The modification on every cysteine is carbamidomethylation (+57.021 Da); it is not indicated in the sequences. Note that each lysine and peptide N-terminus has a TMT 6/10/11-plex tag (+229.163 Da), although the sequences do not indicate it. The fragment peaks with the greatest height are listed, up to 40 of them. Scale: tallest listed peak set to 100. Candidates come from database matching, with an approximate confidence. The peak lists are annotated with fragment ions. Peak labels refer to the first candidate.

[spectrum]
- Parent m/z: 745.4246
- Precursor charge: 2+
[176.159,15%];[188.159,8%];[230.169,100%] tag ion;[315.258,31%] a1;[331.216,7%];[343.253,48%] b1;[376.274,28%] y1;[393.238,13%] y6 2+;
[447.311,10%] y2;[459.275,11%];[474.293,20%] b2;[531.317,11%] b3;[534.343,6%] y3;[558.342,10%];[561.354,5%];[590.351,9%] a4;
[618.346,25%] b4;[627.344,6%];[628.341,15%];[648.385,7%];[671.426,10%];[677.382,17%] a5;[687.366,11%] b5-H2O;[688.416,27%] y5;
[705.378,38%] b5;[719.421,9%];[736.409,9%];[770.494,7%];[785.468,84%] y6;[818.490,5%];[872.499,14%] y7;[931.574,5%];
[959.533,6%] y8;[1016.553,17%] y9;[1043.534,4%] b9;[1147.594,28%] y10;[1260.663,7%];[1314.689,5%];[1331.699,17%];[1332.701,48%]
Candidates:
1. IMGSSPPGSAK	99%
Formula: C59[13C]8H114N14[15N]2O19S
Precursor error: -2.0 ppm
Explained intensity: 73%
Cleavages seen: 9 of 10
Protein match: Lamin (NEMVEDRAFT_v1g170348, A7SGD1)
Position in protein: 24-34
Protein's organism: Nematostella vectensis
Order not fixed by the main ion series: P7-G8

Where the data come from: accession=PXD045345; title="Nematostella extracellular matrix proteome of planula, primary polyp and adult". Species: Nematostella vectensis. Sample conditions: material: decellularized mesoglea (extracellular matrix). The proteins had been digested by trypsin. Run on Q Exactive.